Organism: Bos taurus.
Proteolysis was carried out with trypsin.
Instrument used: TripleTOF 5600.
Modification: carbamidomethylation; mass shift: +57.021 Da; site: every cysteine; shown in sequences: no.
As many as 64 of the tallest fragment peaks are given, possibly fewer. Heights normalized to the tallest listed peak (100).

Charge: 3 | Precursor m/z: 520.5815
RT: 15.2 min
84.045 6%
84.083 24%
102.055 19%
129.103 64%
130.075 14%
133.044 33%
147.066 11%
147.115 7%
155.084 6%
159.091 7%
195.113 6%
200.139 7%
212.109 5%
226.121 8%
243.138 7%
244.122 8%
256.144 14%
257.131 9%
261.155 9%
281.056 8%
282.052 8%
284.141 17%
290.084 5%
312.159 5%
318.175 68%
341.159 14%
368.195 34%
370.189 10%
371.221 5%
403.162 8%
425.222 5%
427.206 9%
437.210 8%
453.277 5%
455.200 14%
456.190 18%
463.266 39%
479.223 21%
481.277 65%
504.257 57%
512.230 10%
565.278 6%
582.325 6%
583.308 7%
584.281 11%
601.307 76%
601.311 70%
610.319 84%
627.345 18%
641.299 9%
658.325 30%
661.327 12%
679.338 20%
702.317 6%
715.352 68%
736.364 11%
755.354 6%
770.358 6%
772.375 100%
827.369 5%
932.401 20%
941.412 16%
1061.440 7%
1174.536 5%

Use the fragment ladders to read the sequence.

Given a precursor m/z of 520.5815 and a charge of 3+, the neutral mass equals 1558.723 Da.

Reading the y ions from the C-terminus, with water plus a proton (19.018) as the start:
y1 147.115: +128.097 = K
y2 261.155: +114.040 = N
y3 318.175: +57.020 = G
y4 504.257: +186.082 = W
y5 601.311: +97.054 = P
y6 658.325: +57.014 = G
y7 715.352: +57.027 = G
y8 772.375: +57.023 = G
y9 932.401: +160.026 = C(+57.02)
y10 1061.440: +129.039 = E
y11 1174.536: +113.096 = L/I
MH+ - last y ion: 385.19 = a stretch that the mass alone does not identify

These steps get as far as <385.19>LECGGGPWGNK, leaving the gaps open. Mass does not tell L from I, so L stands for either.

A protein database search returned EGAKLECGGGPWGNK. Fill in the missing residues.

EGAK weighs 385.196, for the gap of 385.19.
Peptide mass: 1558.720 Da (calculated).

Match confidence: 0.99
Identified fragments:
- y8, 772.375
- b6-H2O, 610.319
- y5, 601.311
- y7, 715.352
- y3, 318.175
- b5-H2O, 481.277
- y1-H2O, 129.103
- y4, 504.257
- b4-H2O, 368.195
- Imm-C(cam), 133.044
- y6, 658.325
- y9, 932.401
- a1, 102.055
- internal PW, 284.141
- b10-H2O, 941.412
- internal GPW, 341.159
- internal PWGN, 455.200
- internal PW-CO, 256.144
- y5-NH3, 584.281
- y6-NH3, 641.299
- y2, 261.155
- y4-NH3++, 244.122
- internal LEC, 403.162
- Imm-W, 159.091
- internal AK, 200.139
- y1, 147.115
- y10, 1061.440
- y8-NH3, 755.354
- Imm-E-H2O, 84.045
- b7-H2O, 770.358
- y11, 1174.536
- b8-H2O, 827.369